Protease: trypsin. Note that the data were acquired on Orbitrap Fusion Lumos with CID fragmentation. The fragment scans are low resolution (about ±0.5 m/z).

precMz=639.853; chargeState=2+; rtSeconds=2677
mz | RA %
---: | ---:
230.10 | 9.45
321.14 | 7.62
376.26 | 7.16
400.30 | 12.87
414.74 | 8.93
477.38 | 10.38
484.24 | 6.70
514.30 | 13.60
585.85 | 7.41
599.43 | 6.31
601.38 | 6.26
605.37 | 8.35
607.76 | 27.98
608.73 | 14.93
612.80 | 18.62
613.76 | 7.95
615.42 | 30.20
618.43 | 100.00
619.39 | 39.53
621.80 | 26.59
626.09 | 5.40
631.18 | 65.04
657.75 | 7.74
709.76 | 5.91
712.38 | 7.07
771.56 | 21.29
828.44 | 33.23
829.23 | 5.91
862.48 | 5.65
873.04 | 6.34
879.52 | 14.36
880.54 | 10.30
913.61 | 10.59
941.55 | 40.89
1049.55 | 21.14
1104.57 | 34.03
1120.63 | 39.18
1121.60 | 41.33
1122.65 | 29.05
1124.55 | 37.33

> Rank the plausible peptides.
[TMT6plex]-GINEQGLYR
Posterior probability: 99%

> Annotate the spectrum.
y2-NH3 (321.14), b2 (400.30), b3 (514.30), parent-H2O++ (631.18), b5 (771.56), b6 (828.44), y7-NH3 (862.48), y7 (879.52), y7 iso1 (880.54), a7 (913.61), b7 (941.55), b8 (1104.57)

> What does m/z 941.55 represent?
The peak at m/z 941.55 is b7: the first 7 residues (GINEQGL), charge 1+.

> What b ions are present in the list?
b2, b3, b5, b6, b7 and b8.

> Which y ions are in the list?
y7.